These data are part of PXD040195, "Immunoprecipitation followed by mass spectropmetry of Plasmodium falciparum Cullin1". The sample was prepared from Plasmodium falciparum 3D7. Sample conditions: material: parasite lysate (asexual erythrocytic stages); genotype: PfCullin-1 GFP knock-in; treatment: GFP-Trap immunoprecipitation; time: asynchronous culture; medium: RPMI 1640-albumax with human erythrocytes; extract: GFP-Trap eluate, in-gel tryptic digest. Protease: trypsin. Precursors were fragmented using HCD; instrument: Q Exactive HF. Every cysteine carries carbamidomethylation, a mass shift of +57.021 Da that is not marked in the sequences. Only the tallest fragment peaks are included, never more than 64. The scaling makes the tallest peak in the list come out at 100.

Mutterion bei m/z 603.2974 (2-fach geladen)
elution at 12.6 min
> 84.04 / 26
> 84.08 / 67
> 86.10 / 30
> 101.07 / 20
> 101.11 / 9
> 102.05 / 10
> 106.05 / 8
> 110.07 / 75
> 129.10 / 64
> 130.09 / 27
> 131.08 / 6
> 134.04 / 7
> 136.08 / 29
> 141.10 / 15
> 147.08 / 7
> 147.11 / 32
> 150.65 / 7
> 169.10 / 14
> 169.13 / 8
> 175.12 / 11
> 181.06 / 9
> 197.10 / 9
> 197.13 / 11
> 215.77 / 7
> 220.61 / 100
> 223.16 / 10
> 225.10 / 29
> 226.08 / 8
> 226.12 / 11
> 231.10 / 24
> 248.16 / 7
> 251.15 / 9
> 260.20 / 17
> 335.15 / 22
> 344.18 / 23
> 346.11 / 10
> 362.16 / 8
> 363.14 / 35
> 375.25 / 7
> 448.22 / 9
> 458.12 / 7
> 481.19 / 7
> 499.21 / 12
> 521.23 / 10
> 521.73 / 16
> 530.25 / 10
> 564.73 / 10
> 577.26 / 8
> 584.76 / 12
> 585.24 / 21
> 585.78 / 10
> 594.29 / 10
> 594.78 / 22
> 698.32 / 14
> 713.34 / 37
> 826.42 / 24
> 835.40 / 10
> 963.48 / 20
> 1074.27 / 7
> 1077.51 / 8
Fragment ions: 147.11 y1 +K | 499.21 y4 +TND(na) | 713.34 y6 +TI | 826.42 y7 +I | 963.48 y8 +H | 1077.51 y9 +N | 594.29 b5 | 530.25 b9 2+ | 129.10 y1-H2O | 130.09 y1-NH3 | 481.19 y4-H2O | 225.10 b2-H2O | 226.08 b2-NH3 | 362.16 b3-H2O | 363.14 b3-NH3 | 577.26 b5-NH3 | 521.23 b9-H2O 2+ | 521.73 b9-NH3 2+ | 101.07 a1 | 594.78 parent-NH3 2+ | 223.16 internal HI-CO | 251.15 internal HI | 84.04 immonium Q-NH3 | 84.08 immonium K-NH3 | 86.10 immonium L/I | 101.11 immonium K | 110.07 immonium H
Best hit: QNHITITNDK and a sodium ion in place of a proton (+21.982 Da), position not fixed by the fragments
P(correct): 0.90